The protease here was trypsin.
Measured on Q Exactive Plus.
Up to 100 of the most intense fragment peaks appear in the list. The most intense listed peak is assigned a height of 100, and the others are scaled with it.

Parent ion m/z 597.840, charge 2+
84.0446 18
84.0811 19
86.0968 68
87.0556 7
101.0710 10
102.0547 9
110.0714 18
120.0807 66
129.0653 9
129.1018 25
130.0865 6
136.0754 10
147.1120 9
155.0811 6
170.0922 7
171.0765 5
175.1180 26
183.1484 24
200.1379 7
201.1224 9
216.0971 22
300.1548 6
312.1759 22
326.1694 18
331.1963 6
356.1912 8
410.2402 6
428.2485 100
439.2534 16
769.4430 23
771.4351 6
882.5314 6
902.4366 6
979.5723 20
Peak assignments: 147.1120 (y1); 331.1963 (y3); 428.2485 (y4); 769.4430 (y7); 882.5314 (y8); 979.5723 (y9); 216.0971 (b2); 129.1018 (y1-18); 130.0865 (y1-17); 410.2402 (y4-18); 326.1694 (int. PLD); 439.2534 (int. PLDL); 84.0811 (immonium K-17); 86.0968 (immonium L/I); 87.0556 (immonium N)
Candidate: TNPLDLLPPSK, confident
Calculated mass: 1193.6656 Da
Share of listed intensity explained: 56%
Bonds covered: 6 of 10
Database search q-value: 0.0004
Protein: Elongation factor 1-gamma, putative (PBANKA_1352000, A0A509AY13)
Species: Plasmodium berghei